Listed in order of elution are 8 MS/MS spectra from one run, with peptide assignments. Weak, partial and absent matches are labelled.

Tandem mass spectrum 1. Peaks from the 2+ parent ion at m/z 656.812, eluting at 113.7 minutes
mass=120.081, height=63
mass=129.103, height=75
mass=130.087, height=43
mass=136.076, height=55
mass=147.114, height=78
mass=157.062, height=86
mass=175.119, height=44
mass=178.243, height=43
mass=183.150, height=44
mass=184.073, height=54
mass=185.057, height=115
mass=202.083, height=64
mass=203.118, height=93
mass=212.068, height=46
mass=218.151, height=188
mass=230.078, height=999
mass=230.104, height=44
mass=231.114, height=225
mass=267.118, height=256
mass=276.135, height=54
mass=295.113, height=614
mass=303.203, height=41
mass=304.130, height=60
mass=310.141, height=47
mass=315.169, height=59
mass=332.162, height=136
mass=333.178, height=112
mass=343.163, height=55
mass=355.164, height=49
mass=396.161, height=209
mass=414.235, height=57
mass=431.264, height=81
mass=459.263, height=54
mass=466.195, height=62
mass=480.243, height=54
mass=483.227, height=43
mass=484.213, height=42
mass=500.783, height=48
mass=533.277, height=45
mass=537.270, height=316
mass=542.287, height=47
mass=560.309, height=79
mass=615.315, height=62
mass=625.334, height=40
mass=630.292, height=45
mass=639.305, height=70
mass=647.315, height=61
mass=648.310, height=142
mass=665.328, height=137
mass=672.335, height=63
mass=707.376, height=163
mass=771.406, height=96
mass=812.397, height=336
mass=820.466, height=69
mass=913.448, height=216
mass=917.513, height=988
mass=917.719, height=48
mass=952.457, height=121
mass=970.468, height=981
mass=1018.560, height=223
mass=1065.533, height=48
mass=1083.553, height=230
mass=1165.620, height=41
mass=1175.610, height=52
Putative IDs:
#1 N[+0.9840]NLGTFQGFDAK [70%]
#2 NN[+0.9840]LGTFQGFDAK [30%]
Same sequence; the site is what is uncertain.
Identified fragments for the first candidate:
mass=120.081, height=63 "immonium F"
mass=129.103, height=75 "y1-H2O"
mass=130.087, height=43 "y1-NH3"
mass=136.076, height=55 "?"
mass=147.114, height=78 "y1"
mass=157.062, height=86 "?"
mass=175.119, height=44 "?"
mass=178.243, height=43 "?"
mass=183.150, height=44 "?"
mass=184.073, height=54 "?"
mass=185.057, height=115 "?"
mass=202.083, height=64 "a2"
mass=203.118, height=93 "?"
mass=212.068, height=46 "b2-H2O"
mass=218.151, height=188 "y2"
mass=230.078, height=999 "b2"
mass=230.104, height=44 "?"
mass=231.114, height=225 "?"
mass=267.118, height=256 "?"
mass=276.135, height=54 "internal-FQ"
mass=295.113, height=614 "?"
mass=303.203, height=41 "?"
mass=304.130, height=60 "?"
mass=310.141, height=47 "?"
mass=315.169, height=59 "a3"
mass=332.162, height=136 "?"
mass=333.178, height=112 "y3"
mass=343.163, height=55 "b3"
mass=355.164, height=49 "?"
mass=396.161, height=209 "?"
mass=414.235, height=57 "?"
mass=431.264, height=81 "?"
mass=459.263, height=54 "?"
mass=466.195, height=62 "?"
mass=480.243, height=54 "y4"
mass=483.227, height=43 "b5-H2O"
mass=484.213, height=42 "?"
mass=500.783, height=48 "?"
mass=533.277, height=45 "y10-H2O 2+"
mass=537.270, height=316 "y5"
mass=542.287, height=47 "?"
mass=560.309, height=79 "?"
mass=615.315, height=62 "?"
mass=625.334, height=40 "?"
mass=630.292, height=45 "b6-H2O"
mass=639.305, height=70 "?"
mass=647.315, height=61 "y6-H2O"
mass=648.310, height=142 "?"
mass=665.328, height=137 "y6"
mass=672.335, height=63 "?"
mass=707.376, height=163 "?"
mass=771.406, height=96 "?"
mass=812.397, height=336 "y7"
mass=820.466, height=69 "?"
mass=913.448, height=216 "y8"
mass=917.513, height=988 "?"
mass=917.719, height=48 "?"
mass=952.457, height=121 "y9-H2O"
mass=970.468, height=981 "y9"
mass=1018.560, height=223 "?"
mass=1065.533, height=48 "y10-H2O"
mass=1083.553, height=230 "y10"
mass=1165.620, height=41 "?"
mass=1175.610, height=52 "?"

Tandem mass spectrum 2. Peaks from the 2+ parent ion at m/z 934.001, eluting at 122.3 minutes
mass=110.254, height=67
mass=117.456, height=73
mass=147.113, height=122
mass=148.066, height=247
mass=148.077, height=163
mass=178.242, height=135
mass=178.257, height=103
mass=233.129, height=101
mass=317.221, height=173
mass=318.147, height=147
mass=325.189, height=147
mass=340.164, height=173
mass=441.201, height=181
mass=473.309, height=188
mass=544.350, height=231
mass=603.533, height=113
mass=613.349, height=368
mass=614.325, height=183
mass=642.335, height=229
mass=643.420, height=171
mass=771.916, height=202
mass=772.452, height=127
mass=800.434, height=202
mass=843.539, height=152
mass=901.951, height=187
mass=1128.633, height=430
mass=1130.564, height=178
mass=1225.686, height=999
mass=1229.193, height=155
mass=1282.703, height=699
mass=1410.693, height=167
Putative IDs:
#1 GPLGPYGPP[+15.9949]GDTVVAGVGIK [70%]
Identified fragments:
mass=110.254, height=67 "?"
mass=117.456, height=73 "?"
mass=147.113, height=122 "y1"
mass=148.066, height=247 "?"
mass=148.077, height=163 "?"
mass=178.242, height=135 "?"
mass=178.257, height=103 "?"
mass=233.129, height=101 "?"
mass=317.221, height=173 "y3"
mass=318.147, height=147 "internal-GPY"
mass=325.189, height=147 "b4"
mass=340.164, height=173 "?"
mass=441.201, height=181 "?"
mass=473.309, height=188 "y5"
mass=544.350, height=231 "y6"
mass=603.533, height=113 "?"
mass=613.349, height=368 "y13 2+"
mass=614.325, height=183 "?"
mass=642.335, height=229 "b7"
mass=643.420, height=171 "y7"
mass=771.916, height=202 "y16 2+"
mass=772.452, height=127 "?"
mass=800.434, height=202 "y17 2+"
mass=843.539, height=152 "y9"
mass=901.951, height=187 "?"
mass=1128.633, height=430 "y12"
mass=1130.564, height=178 "?"
mass=1225.686, height=999 "y13"
mass=1229.193, height=155 "?"
mass=1282.703, height=699 "y14"
mass=1410.693, height=167 "?"

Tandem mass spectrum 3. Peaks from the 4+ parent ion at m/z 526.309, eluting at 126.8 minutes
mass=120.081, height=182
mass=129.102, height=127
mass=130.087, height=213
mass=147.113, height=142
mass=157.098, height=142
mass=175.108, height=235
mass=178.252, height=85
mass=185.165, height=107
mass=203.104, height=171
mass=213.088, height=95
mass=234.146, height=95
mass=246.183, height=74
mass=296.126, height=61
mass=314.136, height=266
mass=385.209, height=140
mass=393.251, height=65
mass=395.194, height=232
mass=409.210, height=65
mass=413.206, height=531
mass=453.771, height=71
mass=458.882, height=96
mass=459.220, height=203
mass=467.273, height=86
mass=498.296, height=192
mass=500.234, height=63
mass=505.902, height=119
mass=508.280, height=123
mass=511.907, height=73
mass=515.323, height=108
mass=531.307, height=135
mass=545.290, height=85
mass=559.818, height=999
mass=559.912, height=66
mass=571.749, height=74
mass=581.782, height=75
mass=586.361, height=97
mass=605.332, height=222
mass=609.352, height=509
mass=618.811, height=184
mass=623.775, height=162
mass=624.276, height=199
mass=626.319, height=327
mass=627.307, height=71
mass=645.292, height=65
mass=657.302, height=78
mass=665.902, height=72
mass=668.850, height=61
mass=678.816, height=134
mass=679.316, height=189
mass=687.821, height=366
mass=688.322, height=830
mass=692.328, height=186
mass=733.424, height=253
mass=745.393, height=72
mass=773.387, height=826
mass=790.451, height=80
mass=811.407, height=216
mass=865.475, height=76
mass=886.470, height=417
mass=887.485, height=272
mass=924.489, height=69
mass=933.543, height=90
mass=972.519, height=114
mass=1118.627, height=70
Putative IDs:
#1 TKAYLAVNVTGVQQLPTAVK picked at isotope +1 [40%]
Identified fragments:
mass=120.081, height=182 "?"
mass=129.102, height=127 "y1-H2O"
mass=130.087, height=213 "y1-NH3"
mass=147.113, height=142 "y1"
mass=157.098, height=142 "?"
mass=175.108, height=235 "?"
mass=178.252, height=85 "?"
mass=185.165, height=107 "?"
mass=203.104, height=171 "?"
mass=213.088, height=95 "?"
mass=234.146, height=95 "?"
mass=246.183, height=74 "y2"
mass=296.126, height=61 "?"
mass=314.136, height=266 "?"
mass=385.209, height=140 "?"
mass=393.251, height=65 "?"
mass=395.194, height=232 "?"
mass=409.210, height=65 "?"
mass=413.206, height=531 "?"
mass=453.771, height=71 "?"
mass=458.882, height=96 "?"
mass=459.220, height=203 "?"
mass=467.273, height=86 "?"
mass=498.296, height=192 "y5-NH3"
mass=500.234, height=63 "?"
mass=505.902, height=119 "?"
mass=508.280, height=123 "?"
mass=511.907, height=73 "?"
mass=515.323, height=108 "y5"
mass=531.307, height=135 "b10 2+"
mass=545.290, height=85 "?"
mass=559.818, height=999 "b11 2+"
mass=559.912, height=66 "?"
mass=571.749, height=74 "?"
mass=581.782, height=75 "?"
mass=586.361, height=97 "?"
mass=605.332, height=222 "?"
mass=609.352, height=509 "b12 2+"
mass=618.811, height=184 "?"
mass=623.775, height=162 "?"
mass=624.276, height=199 "?"
mass=626.319, height=327 "?"
mass=627.307, height=71 "?"
mass=645.292, height=65 "?"
mass=657.302, height=78 "?"
mass=665.902, height=72 "?"
mass=668.850, height=61 "?"
mass=678.816, height=134 "?"
mass=679.316, height=189 "?"
mass=687.821, height=366 "?"
mass=688.322, height=830 "?"
mass=692.328, height=186 "?"
mass=733.424, height=253 "?"
mass=745.393, height=72 "?"
mass=773.387, height=826 "?"
mass=790.451, height=80 "?"
mass=811.407, height=216 "?"
mass=865.475, height=76 "?"
mass=886.470, height=417 "?"
mass=887.485, height=272 "?"
mass=924.489, height=69 "?"
mass=933.543, height=90 "?"
mass=972.519, height=114 "?"
mass=1118.627, height=70 "b11"

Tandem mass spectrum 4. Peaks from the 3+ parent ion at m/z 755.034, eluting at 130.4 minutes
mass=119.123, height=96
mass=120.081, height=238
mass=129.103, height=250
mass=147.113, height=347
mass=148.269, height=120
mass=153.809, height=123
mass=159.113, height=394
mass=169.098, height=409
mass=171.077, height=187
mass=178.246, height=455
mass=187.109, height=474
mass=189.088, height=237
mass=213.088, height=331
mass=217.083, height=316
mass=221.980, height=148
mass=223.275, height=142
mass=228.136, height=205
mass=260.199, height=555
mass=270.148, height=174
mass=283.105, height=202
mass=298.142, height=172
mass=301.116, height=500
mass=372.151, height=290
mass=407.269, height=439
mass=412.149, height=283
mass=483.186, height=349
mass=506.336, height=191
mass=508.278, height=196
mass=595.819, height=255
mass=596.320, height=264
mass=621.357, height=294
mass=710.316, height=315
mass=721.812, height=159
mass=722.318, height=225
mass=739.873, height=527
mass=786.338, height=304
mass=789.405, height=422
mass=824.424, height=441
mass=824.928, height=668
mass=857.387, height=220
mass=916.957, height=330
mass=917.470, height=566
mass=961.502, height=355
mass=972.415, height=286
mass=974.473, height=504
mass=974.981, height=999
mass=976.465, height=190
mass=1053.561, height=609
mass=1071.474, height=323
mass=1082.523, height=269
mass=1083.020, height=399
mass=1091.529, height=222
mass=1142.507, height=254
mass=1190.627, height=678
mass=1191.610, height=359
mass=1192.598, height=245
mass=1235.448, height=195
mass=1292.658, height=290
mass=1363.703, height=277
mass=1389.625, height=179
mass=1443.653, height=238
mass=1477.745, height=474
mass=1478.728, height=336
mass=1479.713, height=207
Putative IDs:
#1 VSEN[+0.9840]GQAVDATHGEFVDVFLK [60%]
Identified fragments:
mass=119.123, height=96 "?"
mass=120.081, height=238 "immonium F"
mass=129.103, height=250 "y1-H2O"
mass=147.113, height=347 "y1"
mass=148.269, height=120 "?"
mass=153.809, height=123 "?"
mass=159.113, height=394 "a2"
mass=169.098, height=409 "b2-H2O"
mass=171.077, height=187 "?"
mass=178.246, height=455 "?"
mass=187.109, height=474 "b2"
mass=189.088, height=237 "?"
mass=213.088, height=331 "?"
mass=217.083, height=316 "?"
mass=221.980, height=148 "?"
mass=223.275, height=142 "?"
mass=228.136, height=205 "?"
mass=260.199, height=555 "y2"
mass=270.148, height=174 "?"
mass=283.105, height=202 "?"
mass=298.142, height=172 "b3-H2O"
mass=301.116, height=500 "internal-N[+0.9840]GQ"
mass=372.151, height=290 "internal-N[+0.9840]GQA"
mass=407.269, height=439 "y3"
mass=412.149, height=283 "?"
mass=483.186, height=349 "?"
mass=506.336, height=191 "y4"
mass=508.278, height=196 "?"
mass=595.819, height=255 "y10 2+"
mass=596.320, height=264 "y10 2+ isotope"
mass=621.357, height=294 "y5"
mass=710.316, height=315 "?"
mass=721.812, height=159 "?"
mass=722.318, height=225 "?"
mass=739.873, height=527 "?"
mass=786.338, height=304 "?"
mass=789.405, height=422 "?"
mass=824.424, height=441 "y15 2+"
mass=824.928, height=668 "y15 2+ isotope"
mass=857.387, height=220 "?"
mass=916.957, height=330 "y17 2+"
mass=917.470, height=566 "?"
mass=961.502, height=355 "?"
mass=972.415, height=286 "b10"
mass=974.473, height=504 "y18 2+"
mass=974.981, height=999 "y18 2+ isotope"
mass=976.465, height=190 "?"
mass=1053.561, height=609 "y9"
mass=1071.474, height=323 "?"
mass=1082.523, height=269 "y20 2+"
mass=1083.020, height=399 "y20 2+ isotope"
mass=1091.529, height=222 "?"
mass=1142.507, height=254 "?"
mass=1190.627, height=678 "y10"
mass=1191.610, height=359 "?"
mass=1192.598, height=245 "?"
mass=1235.448, height=195 "?"
mass=1292.658, height=290 "?"
mass=1363.703, height=277 "?"
mass=1389.625, height=179 "?"
mass=1443.653, height=238 "?"
mass=1477.745, height=474 "y13"
mass=1478.728, height=336 "?"
mass=1479.713, height=207 "?"

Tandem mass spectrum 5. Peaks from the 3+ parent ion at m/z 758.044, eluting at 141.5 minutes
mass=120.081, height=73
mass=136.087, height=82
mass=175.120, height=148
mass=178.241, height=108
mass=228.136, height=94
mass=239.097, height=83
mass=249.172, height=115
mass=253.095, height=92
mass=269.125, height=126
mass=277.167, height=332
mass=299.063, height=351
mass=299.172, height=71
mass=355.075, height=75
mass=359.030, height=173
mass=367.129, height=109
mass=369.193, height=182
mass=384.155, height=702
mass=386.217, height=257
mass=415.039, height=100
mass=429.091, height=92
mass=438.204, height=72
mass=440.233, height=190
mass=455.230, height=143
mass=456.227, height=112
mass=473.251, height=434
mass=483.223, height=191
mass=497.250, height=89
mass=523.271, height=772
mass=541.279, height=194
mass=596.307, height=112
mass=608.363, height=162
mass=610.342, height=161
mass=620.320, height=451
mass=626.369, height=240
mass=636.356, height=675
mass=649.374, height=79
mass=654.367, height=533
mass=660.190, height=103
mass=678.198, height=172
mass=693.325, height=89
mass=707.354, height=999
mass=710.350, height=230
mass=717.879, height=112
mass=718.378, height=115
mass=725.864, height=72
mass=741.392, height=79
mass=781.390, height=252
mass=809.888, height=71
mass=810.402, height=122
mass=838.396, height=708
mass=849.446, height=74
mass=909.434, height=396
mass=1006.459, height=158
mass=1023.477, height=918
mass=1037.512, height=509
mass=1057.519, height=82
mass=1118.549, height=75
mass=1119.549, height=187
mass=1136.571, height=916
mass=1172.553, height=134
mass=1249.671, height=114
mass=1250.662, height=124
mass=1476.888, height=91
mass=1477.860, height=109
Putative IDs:
#1 [+26.0157]-HLYTLPGNDVINAMSFSPNR [80%]
Identified fragments:
mass=120.081, height=73 "immonium F"
mass=136.087, height=82 "a1"
mass=175.120, height=148 "y1"
mass=178.241, height=108 "?"
mass=228.136, height=94 "internal-IN"
mass=239.097, height=83 "?"
mass=249.172, height=115 "a2"
mass=253.095, height=92 "?"
mass=269.125, height=126 "internal-PGN"
mass=277.167, height=332 "b2"
mass=299.063, height=351 "?"
mass=299.172, height=71 "internal-INA"
mass=355.075, height=75 "?"
mass=359.030, height=173 "?"
mass=367.129, height=109 "?"
mass=369.193, height=182 "y3-NH3"
mass=384.155, height=702 "internal-PGND"
mass=386.217, height=257 "y3"
mass=415.039, height=100 "?"
mass=429.091, height=92 "?"
mass=438.204, height=72 "?"
mass=440.233, height=190 "b3"
mass=455.230, height=143 "?"
mass=456.227, height=112 "y4-NH3"
mass=473.251, height=434 "y4"
mass=483.223, height=191 "internal-PGNDV"
mass=497.250, height=89 "?"
mass=523.271, height=772 "b4-H2O"
mass=541.279, height=194 "b4"
mass=596.307, height=112 "internal-PGNDVI"
mass=608.363, height=162 "?"
mass=610.342, height=161 "?"
mass=620.320, height=451 "y5"
mass=626.369, height=240 "a5"
mass=636.356, height=675 "b5-H2O"
mass=649.374, height=79 "?"
mass=654.367, height=533 "b5"
mass=660.190, height=103 "?"
mass=678.198, height=172 "?"
mass=693.325, height=89 "?"
mass=707.354, height=999 "y6"
mass=710.350, height=230 "?"
mass=717.879, height=112 "b13 2+"
mass=718.378, height=115 "b13 2+ isotope"
mass=725.864, height=72 "?"
mass=741.392, height=79 "?"
mass=781.390, height=252 "?"
mass=809.888, height=71 "y15 2+"
mass=810.402, height=122 "?"
mass=838.396, height=708 "y7"
mass=849.446, height=74 "?"
mass=909.434, height=396 "y8"
mass=1006.459, height=158 "y9-NH3"
mass=1023.477, height=918 "y9"
mass=1037.512, height=509 "b9"
mass=1057.519, height=82 "?"
mass=1118.549, height=75 "y10-H2O"
mass=1119.549, height=187 "b10-NH3"
mass=1136.571, height=916 "prec 2+"
mass=1172.553, height=134 "?"
mass=1249.671, height=114 "b11"
mass=1250.662, height=124 "?"
mass=1476.888, height=91 "?"
mass=1477.860, height=109 "?"

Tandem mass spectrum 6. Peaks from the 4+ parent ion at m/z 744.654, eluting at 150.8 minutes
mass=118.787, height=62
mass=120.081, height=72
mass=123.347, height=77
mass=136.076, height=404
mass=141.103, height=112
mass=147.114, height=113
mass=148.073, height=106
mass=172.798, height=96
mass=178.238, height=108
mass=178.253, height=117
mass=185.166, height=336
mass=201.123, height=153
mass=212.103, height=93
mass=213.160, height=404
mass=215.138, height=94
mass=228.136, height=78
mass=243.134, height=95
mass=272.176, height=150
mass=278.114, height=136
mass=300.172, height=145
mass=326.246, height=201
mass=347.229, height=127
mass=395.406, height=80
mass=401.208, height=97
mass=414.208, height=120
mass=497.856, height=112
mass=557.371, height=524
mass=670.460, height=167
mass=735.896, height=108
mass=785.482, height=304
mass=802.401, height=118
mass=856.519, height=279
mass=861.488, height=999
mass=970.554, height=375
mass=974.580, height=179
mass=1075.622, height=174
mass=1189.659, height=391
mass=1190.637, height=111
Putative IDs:
#1 VILASLESLDN[+0.9840]GKPYAVAYNADLPLSIK [90%]
Order taken from the database: V1-I2, A4-Y19, P24-L25, S26-I27
Identified fragments:
mass=118.787, height=62 "?"
mass=120.081, height=72 "?"
mass=123.347, height=77 "?"
mass=136.076, height=404 "immonium Y"
mass=141.103, height=112 "?"
mass=147.114, height=113 "y1"
mass=148.073, height=106 "?"
mass=172.798, height=96 "?"
mass=178.238, height=108 "?"
mass=178.253, height=117 "?"
mass=185.166, height=336 "a2"
mass=201.123, height=153 "internal-SL"
mass=212.103, height=93 "?"
mass=213.160, height=404 "b2"
mass=215.138, height=94 "internal-LE-CO"
mass=228.136, height=78 "?"
mass=243.134, height=95 "internal-LE"
mass=272.176, height=150 "?"
mass=278.114, height=136 "internal-YN"
mass=300.172, height=145 "?"
mass=326.246, height=201 "b3"
mass=347.229, height=127 "y3"
mass=395.406, height=80 "?"
mass=401.208, height=97 "internal-ASLE"
mass=414.208, height=120 "?"
mass=497.856, height=112 "?"
mass=557.371, height=524 "y5"
mass=670.460, height=167 "y6"
mass=735.896, height=108 "?"
mass=785.482, height=304 "y7"
mass=802.401, height=118 "?"
mass=856.519, height=279 "y8"
mass=861.488, height=999 "?"
mass=970.554, height=375 "y9"
mass=974.580, height=179 "?"
mass=1075.622, height=174 "?"
mass=1189.659, height=391 "?"
mass=1190.637, height=111 "?"

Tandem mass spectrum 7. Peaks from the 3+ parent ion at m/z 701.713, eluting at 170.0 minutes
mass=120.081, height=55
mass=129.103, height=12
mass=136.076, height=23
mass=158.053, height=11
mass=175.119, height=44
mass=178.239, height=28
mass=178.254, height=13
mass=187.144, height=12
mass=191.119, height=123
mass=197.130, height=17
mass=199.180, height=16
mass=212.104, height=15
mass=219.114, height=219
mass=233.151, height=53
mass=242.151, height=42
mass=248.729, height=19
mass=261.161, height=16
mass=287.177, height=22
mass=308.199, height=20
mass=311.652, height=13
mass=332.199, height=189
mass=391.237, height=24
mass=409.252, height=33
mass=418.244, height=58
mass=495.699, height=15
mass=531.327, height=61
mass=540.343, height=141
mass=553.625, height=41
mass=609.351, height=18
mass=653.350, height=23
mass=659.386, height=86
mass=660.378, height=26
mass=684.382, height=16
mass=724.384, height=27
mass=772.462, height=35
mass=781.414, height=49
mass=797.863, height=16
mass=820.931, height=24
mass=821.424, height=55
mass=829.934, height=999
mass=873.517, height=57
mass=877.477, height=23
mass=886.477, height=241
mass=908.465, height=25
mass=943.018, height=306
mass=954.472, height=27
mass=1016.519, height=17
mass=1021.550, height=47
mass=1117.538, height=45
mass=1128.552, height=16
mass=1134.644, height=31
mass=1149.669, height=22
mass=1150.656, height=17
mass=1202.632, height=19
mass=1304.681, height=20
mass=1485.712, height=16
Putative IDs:
#1 AFLLPNFEYITLQLSGVR with a sodium ion in place of a proton (+21.982 Da) (unlocalised) [90%]
Identified fragments:
mass=120.081, height=55 "immonium F"
mass=129.103, height=12 "?"
mass=136.076, height=23 "immonium Y"
mass=158.053, height=11 "?"
mass=175.119, height=44 "y1"
mass=178.239, height=28 "?"
mass=178.254, height=13 "?"
mass=187.144, height=12 "?"
mass=191.119, height=123 "a2"
mass=197.130, height=17 "?"
mass=199.180, height=16 "?"
mass=212.104, height=15 "internal-PN"
mass=219.114, height=219 "b2"
mass=233.151, height=53 "?"
mass=242.151, height=42 "internal-LQ"
mass=248.729, height=19 "?"
mass=261.161, height=16 "internal-FL"
mass=287.177, height=22 "?"
mass=308.199, height=20 "?"
mass=311.652, height=13 "?"
mass=332.199, height=189 "b3"
mass=391.237, height=24 "?"
mass=409.252, height=33 "?"
mass=418.244, height=58 "y4"
mass=495.699, height=15 "?"
mass=531.327, height=61 "y5"
mass=540.343, height=141 "?"
mass=553.625, height=41 "?"
mass=609.351, height=18 "?"
mass=653.350, height=23 "?"
mass=659.386, height=86 "y6"
mass=660.378, height=26 "?"
mass=684.382, height=16 "?"
mass=724.384, height=27 "y12 2+"
mass=772.462, height=35 "?"
mass=781.414, height=49 "y13 2+"
mass=797.863, height=16 "?"
mass=820.931, height=24 "y14-H2O 2+"
mass=821.424, height=55 "y14-NH3 2+"
mass=829.934, height=999 "y14 2+"
mass=873.517, height=57 "y8"
mass=877.477, height=23 "y15-H2O 2+"
mass=886.477, height=241 "y15 2+"
mass=908.465, height=25 "?"
mass=943.018, height=306 "y16 2+"
mass=954.472, height=27 "b8"
mass=1016.519, height=17 "?"
mass=1021.550, height=47 "?"
mass=1117.538, height=45 "b9"
mass=1128.552, height=16 "?"
mass=1134.644, height=31 "?"
mass=1149.669, height=22 "y10"
mass=1150.656, height=17 "?"
mass=1202.632, height=19 "?"
mass=1304.681, height=20 "?"
mass=1485.712, height=16 "?"

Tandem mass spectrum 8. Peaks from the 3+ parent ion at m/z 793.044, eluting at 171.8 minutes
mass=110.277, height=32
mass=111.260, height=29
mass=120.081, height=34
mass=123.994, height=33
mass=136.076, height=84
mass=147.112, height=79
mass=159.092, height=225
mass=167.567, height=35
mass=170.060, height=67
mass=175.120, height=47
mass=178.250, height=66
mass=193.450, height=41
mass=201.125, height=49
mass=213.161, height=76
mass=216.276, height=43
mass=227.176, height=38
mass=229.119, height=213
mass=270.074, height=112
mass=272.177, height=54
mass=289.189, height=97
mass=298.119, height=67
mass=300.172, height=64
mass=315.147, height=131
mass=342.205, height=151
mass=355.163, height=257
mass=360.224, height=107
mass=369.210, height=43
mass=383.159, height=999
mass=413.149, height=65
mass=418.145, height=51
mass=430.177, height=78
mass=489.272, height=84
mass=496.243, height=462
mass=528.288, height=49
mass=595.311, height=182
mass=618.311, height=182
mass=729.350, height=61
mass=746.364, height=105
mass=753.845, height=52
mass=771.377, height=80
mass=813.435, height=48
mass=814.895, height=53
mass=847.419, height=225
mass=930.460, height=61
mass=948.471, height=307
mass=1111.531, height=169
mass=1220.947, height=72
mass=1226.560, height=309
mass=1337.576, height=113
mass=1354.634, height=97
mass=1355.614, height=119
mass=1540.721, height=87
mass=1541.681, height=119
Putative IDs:
#1 GN[-17.0265]DLLVEIWQDYTTQEEAAAK [70%]
Identified fragments:
mass=110.277, height=32 "?"
mass=111.260, height=29 "?"
mass=120.081, height=34 "?"
mass=123.994, height=33 "?"
mass=136.076, height=84 "immonium Y"
mass=147.112, height=79 "y1"
mass=159.092, height=225 "immonium W"
mass=167.567, height=35 "?"
mass=170.060, height=67 "?"
mass=175.120, height=47 "?"
mass=178.250, height=66 "?"
mass=193.450, height=41 "?"
mass=201.125, height=49 "y2-NH3"
mass=213.161, height=76 "internal-LV"
mass=216.276, height=43 "?"
mass=227.176, height=38 "internal-LL"
mass=229.119, height=213 "internal-DL"
mass=270.074, height=112 "b3"
mass=272.177, height=54 "internal-IW-CO"
mass=289.189, height=97 "y3"
mass=298.119, height=67 "?"
mass=300.172, height=64 "internal-IW"
mass=315.147, height=131 "internal-WQ"
mass=342.205, height=151 "internal-DLL"
mass=355.163, height=257 "a4"
mass=360.224, height=107 "y4"
mass=369.210, height=43 "?"
mass=383.159, height=999 "b4"
mass=413.149, height=65 "?"
mass=418.145, height=51 "?"
mass=430.177, height=78 "internal-WQD"
mass=489.272, height=84 "y5"
mass=496.243, height=462 "b5"
mass=528.288, height=49 "internal-VEIW"
mass=595.311, height=182 "b6"
mass=618.311, height=182 "y6"
mass=729.350, height=61 "y7-NH3"
mass=746.364, height=105 "y7"
mass=753.845, height=52 "?"
mass=771.377, height=80 "?"
mass=813.435, height=48 "?"
mass=814.895, height=53 "?"
mass=847.419, height=225 "y8"
mass=930.460, height=61 "y9-H2O"
mass=948.471, height=307 "y9"
mass=1111.531, height=169 "y10"
mass=1220.947, height=72 "?"
mass=1226.560, height=309 "y11"
mass=1337.576, height=113 "y12-NH3"
mass=1354.634, height=97 "y12"
mass=1355.614, height=119 "?"
mass=1540.721, height=87 "y13"
mass=1541.681, height=119 "?"

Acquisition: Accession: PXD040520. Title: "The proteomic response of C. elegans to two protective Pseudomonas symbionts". The sample was sourced from Caenorhabditis elegans. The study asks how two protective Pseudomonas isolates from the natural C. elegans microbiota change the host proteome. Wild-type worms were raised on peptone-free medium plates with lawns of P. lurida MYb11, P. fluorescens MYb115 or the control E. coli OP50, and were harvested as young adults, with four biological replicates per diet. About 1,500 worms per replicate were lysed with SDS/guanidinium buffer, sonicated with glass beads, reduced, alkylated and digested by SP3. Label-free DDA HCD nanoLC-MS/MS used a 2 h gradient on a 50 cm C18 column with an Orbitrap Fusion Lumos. Experimental condition: material: whole body; genotype: wild type; treatment: Pseudomonas lurida MYb11; time: 12 h post L4 (young adult); medium: peptone-free medium plates. For digestion, trypsin was used. MS2 spectra: HCD, acquired on Orbitrap Fusion Lumos.